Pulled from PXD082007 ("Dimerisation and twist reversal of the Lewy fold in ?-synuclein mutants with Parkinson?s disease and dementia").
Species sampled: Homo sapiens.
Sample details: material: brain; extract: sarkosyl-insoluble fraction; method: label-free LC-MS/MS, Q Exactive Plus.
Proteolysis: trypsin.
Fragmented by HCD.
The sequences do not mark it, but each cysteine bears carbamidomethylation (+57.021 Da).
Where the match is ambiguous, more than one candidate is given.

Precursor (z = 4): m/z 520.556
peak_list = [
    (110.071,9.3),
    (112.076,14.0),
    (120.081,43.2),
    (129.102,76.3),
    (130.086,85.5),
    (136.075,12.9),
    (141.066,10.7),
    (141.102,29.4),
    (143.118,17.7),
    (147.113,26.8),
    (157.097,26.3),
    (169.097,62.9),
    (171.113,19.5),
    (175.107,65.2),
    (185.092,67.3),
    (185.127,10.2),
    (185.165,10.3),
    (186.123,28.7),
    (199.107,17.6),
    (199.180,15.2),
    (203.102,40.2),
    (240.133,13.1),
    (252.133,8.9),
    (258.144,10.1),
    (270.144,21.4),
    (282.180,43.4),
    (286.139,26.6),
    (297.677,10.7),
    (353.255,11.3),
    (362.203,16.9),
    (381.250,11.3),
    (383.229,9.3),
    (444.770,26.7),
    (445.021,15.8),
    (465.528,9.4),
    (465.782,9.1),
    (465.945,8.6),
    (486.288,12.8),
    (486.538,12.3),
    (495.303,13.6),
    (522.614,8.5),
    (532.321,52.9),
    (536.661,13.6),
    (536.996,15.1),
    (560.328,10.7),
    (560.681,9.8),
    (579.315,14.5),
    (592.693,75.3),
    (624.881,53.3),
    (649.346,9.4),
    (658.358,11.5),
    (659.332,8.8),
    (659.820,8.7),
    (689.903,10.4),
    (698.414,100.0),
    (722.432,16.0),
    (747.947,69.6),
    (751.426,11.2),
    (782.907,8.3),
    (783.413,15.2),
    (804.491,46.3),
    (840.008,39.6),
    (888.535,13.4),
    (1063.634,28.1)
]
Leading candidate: TTTPALVFGKPVRVHLSQK
Certainty: confident, 99%
Modified residues: none; Calculated monoisotopic mass: 2078.2000 Da; Matched intensity: 80%; Bond coverage: 10 of 18; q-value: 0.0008; Protein: Matrin-3 (MATR3, P43243); Taxon: Homo sapiens; Precursor neutral mass: 2078.195 Da; Cleavage: one end was not made by the enzyme; Order not shown by the fragments: G9-K10, P11-L16, S17-Q18
Peak labels: 110.07 -> H immonium, 120.08 -> F immonium, 129.10 -> y1-H2O, 130.09 -> y1-NH3, 141.10 -> int. PA-CO, 147.11 -> y1, 169.10 -> int. PA, 171.11 -> int. TP-CO, 175.11 -> a2, 185.09 -> b2-H2O, 185.13 -> int. AL, 186.12 -> int. GK, 199.11 -> int. TP, 203.10 -> b2, 252.13 -> int. TPA-H2O, 258.14 -> y2-NH3, 270.14 -> int. TPA, 282.18 -> int. PAL, 286.14 -> b3-H2O, 362.20 -> y3, 381.25 -> int. PALV, 383.23 -> int. TPAL, 444.77 -> y16(4+), 445.02 -> y16(4+) M+1, 465.95 -> y12(3+), 532.32 -> y9(2+), 536.66 -> y14(3+), 537.00 -> y14(3+) M+1, 592.69 -> y16(3+), 624.88 -> y11(2+), 689.90 -> y12-NH3(2+), 698.41 -> y12(2+), 747.95 -> y13(2+), 804.49 -> y14(2+), 840.01 -> y15(2+), 888.54 -> y16(2+), 1063.63 -> y9